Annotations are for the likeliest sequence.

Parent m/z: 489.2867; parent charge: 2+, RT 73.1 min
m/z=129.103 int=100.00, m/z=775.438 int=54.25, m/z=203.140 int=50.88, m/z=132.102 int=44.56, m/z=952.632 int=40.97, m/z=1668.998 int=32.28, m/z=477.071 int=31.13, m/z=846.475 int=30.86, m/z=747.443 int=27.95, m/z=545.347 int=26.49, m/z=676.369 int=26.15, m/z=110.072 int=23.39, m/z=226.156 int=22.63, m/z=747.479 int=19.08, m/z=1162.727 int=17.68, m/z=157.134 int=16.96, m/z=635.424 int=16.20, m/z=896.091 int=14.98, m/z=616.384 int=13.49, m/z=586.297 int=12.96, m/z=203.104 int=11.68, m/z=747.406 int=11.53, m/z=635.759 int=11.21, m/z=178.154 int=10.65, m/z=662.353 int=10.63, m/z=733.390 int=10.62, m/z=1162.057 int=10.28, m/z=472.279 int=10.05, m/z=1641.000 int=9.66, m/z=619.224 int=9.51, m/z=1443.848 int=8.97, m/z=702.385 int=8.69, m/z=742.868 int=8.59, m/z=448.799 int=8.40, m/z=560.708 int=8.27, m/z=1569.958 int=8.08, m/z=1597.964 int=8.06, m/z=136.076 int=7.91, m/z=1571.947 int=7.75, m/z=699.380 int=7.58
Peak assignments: 132.102 = y(1), 203.140 = y(2), 747.479 = y(7), 472.279 = b(4), 676.369 = b(6), 775.438 = b(7), 846.475 = b(8), 203.104 = a(2), 747.443 = a(7)
Assignment: TEKIFGVAI
Assignment confidence: 0.99
Lower-ranked matches: none close
Calculated mass: 976.5593 Da
Bond coverage: 5 of 8
Protein: Phospholipid-transporting ATPase IH (ATP11A, P98196)
Residues: 259-267
Protein's organism: Homo sapiens
Observed mass: 976.559 Da
Residues the ladder does not order: T1-E2, K3-I4, F5-G6

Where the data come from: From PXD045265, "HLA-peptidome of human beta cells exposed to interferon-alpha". Species of origin: Homo sapiens. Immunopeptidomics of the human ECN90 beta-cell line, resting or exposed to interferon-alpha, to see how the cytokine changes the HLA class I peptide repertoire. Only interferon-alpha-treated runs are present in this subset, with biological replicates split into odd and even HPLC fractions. Recorded for this sample: strain: ECN90 beta-cell line; material: pancreatic beta cells; treatment: interferon-alpha; fraction: even HPLC fractions pool. No digest: the peptides were measured without adding a protease. The spectra were recorded on Q Exactive HF.